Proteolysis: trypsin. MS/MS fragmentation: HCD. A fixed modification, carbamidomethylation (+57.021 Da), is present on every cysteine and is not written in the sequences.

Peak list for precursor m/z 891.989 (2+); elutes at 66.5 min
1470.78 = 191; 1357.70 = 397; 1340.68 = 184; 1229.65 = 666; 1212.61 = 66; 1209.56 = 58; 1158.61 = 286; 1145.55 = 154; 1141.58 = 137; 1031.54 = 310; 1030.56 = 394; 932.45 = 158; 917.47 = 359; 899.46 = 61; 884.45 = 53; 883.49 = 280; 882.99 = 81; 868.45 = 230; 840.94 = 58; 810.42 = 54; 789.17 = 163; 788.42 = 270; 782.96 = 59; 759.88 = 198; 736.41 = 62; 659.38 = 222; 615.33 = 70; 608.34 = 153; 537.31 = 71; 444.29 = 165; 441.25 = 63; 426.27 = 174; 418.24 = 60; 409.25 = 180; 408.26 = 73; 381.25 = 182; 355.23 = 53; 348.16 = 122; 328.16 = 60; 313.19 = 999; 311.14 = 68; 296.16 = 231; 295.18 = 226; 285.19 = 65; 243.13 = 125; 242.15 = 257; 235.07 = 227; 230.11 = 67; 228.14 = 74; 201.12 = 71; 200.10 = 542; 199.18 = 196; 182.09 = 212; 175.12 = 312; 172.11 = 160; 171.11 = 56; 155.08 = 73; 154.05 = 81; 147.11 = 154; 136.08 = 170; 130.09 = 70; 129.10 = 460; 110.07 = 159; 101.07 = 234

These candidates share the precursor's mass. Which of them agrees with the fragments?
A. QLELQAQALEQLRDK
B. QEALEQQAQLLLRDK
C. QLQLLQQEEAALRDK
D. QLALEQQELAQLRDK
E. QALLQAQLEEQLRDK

Answer: E, QALLQAQLEEQLRDK. A count of matched b and y ions gives 5 for A, 2 for B, 3 for C, 8 for D and 14 for E.

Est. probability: 99%
Labelled peaks: 147.11 [y1+], 418.24 [y3+], 659.38 [y5+], 788.42 [y6+], 917.47 [y7+], 1030.56 [y8+], 1158.61 [y9+], 1229.65 [y10+], 615.33 [y10++], 1357.70 [y11+], 1470.78 [y12+], 200.10 [b2+], 313.19 [b3+], 426.27 [b4+], 129.10 [y1-H2O+], 130.09 [y1-NH3+], 899.46 [y7-H2O+], 1141.58 [y9-NH3+], 1212.61 [y10-NH3+], 1340.68 [y11-NH3+], 182.09 [b2-H2O+], 295.18 [b3-H2O+], 296.16 [b3-NH3+], 408.26 [b4-H2O+], 409.25 [b4-NH3+], 537.31 [b5-NH3+], 608.34 [b6-NH3+], 736.41 [b7-NH3+], 810.42 [b14-NH3++], 101.07 [a1+], 172.11 [a2+], 285.19 [a3+], 882.99 [p-H2O++], 883.49 [p-NH3++], 242.15 [int LQ], 243.13 [int LE], 328.16 [int QAQ], 355.23 [int LLQ], 441.25 [int LQAQ]